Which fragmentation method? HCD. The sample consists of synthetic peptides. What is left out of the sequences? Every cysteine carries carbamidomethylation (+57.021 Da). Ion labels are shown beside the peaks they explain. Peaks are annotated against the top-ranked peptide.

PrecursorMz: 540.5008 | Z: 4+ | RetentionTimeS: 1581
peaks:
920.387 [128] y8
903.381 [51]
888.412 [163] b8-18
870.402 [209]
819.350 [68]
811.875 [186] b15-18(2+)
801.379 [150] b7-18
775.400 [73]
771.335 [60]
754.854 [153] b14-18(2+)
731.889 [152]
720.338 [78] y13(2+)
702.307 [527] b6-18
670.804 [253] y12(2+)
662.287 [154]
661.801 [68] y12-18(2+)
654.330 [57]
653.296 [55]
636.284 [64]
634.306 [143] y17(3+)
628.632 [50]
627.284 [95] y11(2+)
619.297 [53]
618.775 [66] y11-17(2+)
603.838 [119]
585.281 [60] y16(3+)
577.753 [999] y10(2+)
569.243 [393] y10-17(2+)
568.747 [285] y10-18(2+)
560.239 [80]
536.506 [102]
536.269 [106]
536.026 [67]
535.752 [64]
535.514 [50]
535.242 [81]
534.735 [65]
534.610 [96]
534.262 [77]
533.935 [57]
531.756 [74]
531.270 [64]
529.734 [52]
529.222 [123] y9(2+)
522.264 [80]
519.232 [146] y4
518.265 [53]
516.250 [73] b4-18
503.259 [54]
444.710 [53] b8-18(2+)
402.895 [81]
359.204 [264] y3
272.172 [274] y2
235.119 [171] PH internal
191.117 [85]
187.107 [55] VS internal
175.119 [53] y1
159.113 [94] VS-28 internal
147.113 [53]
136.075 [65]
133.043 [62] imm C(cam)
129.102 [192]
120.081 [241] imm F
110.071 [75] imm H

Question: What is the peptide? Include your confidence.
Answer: EEFKADVSVPHTGENCSPR
Probability correct: 0.99